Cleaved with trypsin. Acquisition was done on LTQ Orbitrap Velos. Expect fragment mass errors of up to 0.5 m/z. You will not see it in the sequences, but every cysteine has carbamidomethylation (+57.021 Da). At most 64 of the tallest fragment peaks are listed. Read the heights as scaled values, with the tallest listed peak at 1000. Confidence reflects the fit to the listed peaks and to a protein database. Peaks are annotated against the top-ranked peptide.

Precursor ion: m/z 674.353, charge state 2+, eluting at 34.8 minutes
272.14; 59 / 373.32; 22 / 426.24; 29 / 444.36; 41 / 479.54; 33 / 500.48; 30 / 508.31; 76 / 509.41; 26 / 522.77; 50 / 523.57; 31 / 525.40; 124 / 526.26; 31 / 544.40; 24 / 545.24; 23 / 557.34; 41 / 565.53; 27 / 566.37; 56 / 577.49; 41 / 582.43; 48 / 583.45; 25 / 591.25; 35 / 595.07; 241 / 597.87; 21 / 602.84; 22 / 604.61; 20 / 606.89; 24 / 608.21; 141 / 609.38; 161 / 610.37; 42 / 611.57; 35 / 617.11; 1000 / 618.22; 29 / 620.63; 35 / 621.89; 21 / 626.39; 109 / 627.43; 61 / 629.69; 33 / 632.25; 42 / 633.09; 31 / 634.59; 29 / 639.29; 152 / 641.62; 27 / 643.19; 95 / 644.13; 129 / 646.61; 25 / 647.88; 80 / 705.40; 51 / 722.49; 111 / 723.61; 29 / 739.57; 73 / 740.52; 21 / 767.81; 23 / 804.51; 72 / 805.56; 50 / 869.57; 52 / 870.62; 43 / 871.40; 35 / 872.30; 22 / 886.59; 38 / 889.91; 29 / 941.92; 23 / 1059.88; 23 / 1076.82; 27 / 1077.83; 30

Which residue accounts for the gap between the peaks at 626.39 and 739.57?
The gap comes to 113.18. The residue that fits is leucine or isoleucine (L/I), residue mass 113.08.

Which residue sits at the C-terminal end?
Arginine, written R.

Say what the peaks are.
272.14 y2; 525.40 y4; 626.39 y5; 739.57 y6; 886.59 y7; 617.11 y11^2+; 609.38 b6; 722.49 b7; 869.57 y7-17; 373.32 b4-18; 591.25 b6-18; 608.21 y11-18^2+ or y5-18; 526.26 y4 iso1; 610.37 b6 iso1; 723.61 b7 iso1; 740.52 y6 iso1

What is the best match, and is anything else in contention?
DTSSAFITPRPR (firm)

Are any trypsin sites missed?
It has none.